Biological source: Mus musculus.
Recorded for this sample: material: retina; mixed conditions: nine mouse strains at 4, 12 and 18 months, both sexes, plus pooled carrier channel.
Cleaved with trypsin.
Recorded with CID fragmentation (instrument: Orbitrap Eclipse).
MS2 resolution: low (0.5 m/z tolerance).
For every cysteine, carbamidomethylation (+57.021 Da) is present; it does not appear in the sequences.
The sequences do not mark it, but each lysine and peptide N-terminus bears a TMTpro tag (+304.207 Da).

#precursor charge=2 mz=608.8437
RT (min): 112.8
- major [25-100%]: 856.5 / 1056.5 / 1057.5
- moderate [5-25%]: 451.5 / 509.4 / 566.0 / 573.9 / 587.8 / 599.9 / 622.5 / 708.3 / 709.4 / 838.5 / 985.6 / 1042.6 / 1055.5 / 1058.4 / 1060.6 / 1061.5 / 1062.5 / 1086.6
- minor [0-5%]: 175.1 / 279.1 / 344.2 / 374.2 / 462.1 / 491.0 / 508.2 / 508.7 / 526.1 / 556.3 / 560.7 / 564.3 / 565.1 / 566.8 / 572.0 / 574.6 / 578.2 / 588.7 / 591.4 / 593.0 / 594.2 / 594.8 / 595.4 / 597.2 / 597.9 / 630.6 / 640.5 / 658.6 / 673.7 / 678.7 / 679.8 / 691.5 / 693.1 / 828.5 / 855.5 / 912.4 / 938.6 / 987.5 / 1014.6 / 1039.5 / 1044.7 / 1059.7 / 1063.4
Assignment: GFLSFWR [very strong, 99%]
Theoretical neutral mass: 1215.6725 Da; Precursor error: +0.3 ppm; Intensity explained: 24%; Protein: ADP/ATP translocase 1 (Slc25a4, P48962); Precursor neutral mass: 1215.673 Da; Peptide ends: one end was not made by the enzyme
Assignments:
  175.1 y1
  344.2 y2-NH3
  508.2 y3
  509.4 b2
  578.2 y4-NH3
  595.4 y4
  599.9 parent-H2O^2
  622.5 b3
  708.3 y5
  828.5 a5
  838.5 b5-H2O or y6-NH3
  855.5 y6
  856.5 b5
  1014.6 a6
  1042.6 b6